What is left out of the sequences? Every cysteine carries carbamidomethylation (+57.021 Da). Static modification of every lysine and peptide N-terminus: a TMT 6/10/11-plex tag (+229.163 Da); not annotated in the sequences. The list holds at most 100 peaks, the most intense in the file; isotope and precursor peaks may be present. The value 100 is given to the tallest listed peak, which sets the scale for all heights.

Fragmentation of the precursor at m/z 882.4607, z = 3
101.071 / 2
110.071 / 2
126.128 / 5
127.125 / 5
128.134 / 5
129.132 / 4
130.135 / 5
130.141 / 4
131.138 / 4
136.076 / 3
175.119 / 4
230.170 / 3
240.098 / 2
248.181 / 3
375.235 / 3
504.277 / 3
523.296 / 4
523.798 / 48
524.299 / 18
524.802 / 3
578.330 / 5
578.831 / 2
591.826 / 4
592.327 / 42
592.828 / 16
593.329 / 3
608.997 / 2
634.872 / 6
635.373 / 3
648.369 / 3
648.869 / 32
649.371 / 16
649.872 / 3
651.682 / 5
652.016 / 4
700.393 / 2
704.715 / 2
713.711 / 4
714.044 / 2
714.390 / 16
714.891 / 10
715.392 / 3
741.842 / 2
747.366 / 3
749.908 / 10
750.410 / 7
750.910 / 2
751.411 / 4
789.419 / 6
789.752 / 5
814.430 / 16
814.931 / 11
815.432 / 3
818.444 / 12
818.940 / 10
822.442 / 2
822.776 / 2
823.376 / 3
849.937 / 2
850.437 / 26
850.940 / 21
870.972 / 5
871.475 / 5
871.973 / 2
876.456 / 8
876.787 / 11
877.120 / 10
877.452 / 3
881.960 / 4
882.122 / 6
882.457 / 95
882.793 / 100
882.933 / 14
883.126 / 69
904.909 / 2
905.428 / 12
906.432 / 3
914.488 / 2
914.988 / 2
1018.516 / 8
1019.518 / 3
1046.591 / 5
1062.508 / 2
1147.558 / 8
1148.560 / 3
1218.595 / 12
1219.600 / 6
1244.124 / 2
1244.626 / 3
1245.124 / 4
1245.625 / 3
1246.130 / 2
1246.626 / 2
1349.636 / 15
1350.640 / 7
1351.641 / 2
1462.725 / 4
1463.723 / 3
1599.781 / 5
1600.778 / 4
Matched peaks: y(1) +R = 175.119 | y(3) +LS = 375.235 | y(4) +E = 504.277 | y(6) +NE = 747.366 | y(8) +SA = 905.428 | y(9) +L = 1018.516 | y(10) +E = 1147.558 | y(11) +A = 1218.595 | y(12) +M = 1349.636 | y(13) +L = 1462.725 | y(14) +H = 1599.781 | b(5) = 1046.591 | b(5)(2+) = 523.798 | b(6)(2+) +H = 592.327 | b(7)(2+) +L = 648.869 | b(8)(2+) +M = 714.390 | b(9)(2+) +A = 749.908 | b(10)(2+) +E = 814.430 | b(11)(2+) +L = 870.972 | b(12)(2+) +S = 914.488 | p-H2O(3+) = 876.456 | p(3+) = 882.457 | imm(H) = 110.071 | whole tag = 230.170 | reporter = 126.128 | reporter = 127.125 | reporter = 128.134 | reporter = 129.132 | reporter = 130.135 | reporter = 130.141 | reporter = 131.138 | b(5)(2+) M+1 = 524.299 | b(5)(2+) M+2 = 524.802 | b(6)(2+) M+1 = 592.828 | b(6)(2+) M+2 = 593.329 | b(7)(2+) M+1 = 649.371 | b(7)(2+) M+2 = 649.872 | b(8)(2+) M+1 = 714.891 | b(8)(2+) M+2 = 715.392 | b(9)(2+) M+1 = 750.410 | b(9)(2+) M+2 = 750.910 | b(9)(2+) M+3 = 751.411 | b(10)(2+) M+1 = 814.931 | b(10)(2+) M+2 = 815.432 | b(11)(2+) M+1 = 871.475 | b(11)(2+) M+2 = 871.973 | p-H2O(3+) M+1 = 876.787 | p-H2O(3+) M+2 = 877.120 | p-H2O(3+) M+3 = 877.452 | p(3+) M+1 = 882.793 | p(3+) M+2 = 883.126 | y(8) M+1 = 906.432 | b(12)(2+) M+1 = 914.988 | y(9) M+1 = 1019.518 | y(10) M+1 = 1148.560 | y(11) M+1 = 1219.600 | y(12) M+1 = 1350.640 | y(12) M+2 = 1351.641 | y(13) M+1 = 1463.723 | y(14) M+1 = 1600.778
Putative peptide: KETNDHLMAELSANEELSR
How sure: 0.99
Also possible: n/a
Modifications: only the fixed ones
Theoretical neutral mass: 2644.3532 Da
Mass error: +2.7 ppm
Matched intensity: 79%
Source protein: Phosphate acyltransferase (plsX, A0A6P1ZE44)
Organism: Oceanidesulfovibrio marinus
Precursor neutral mass: 2644.360 Da

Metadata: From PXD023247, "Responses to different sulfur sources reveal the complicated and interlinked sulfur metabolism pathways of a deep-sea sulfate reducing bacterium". Organism(s): Oceanidesulfovibrio marinus. Recorded for this sample: run type: fraction series; strain: CS1; material: cells. Digested with trypsin. Instrument: Q Exactive Plus; fragmentation: HCD.